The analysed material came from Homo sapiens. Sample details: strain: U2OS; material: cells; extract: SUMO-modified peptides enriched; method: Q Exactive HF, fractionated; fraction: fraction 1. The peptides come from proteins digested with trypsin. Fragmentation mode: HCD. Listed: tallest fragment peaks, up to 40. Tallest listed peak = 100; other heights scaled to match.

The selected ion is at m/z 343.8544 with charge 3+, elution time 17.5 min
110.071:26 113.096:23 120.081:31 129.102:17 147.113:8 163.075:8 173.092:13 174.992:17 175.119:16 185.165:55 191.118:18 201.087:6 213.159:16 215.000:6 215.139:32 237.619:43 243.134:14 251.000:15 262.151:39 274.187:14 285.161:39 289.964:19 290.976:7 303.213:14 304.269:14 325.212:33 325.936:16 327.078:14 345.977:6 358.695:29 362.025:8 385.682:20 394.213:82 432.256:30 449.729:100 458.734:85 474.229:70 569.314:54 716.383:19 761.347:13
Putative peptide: LEAFHERK 99%
Mods: none | Bond coverage: 7 of 7 | Protein match: Scaffold attachment factor B2 (SAFB2, Q14151) | Species: Homo sapiens | Order taken from the database: none
Peaks accounted for: 147.113 -> y1 | 303.213 -> y2 | 432.256 -> y3 | 569.314 -> y4 | 285.161 -> y4^2 | 716.383 -> y5 | 358.695 -> y5^2 | 394.213 -> y6^2 | 458.734 -> y7^2 | 243.134 -> b2 | 129.102 -> y1-18 | 449.729 -> y7-18^2 | 215.139 -> a2 | 173.092 -> int. EA-28 | 201.087 -> int. EA | 110.071 -> immonium H | 120.081 -> immonium F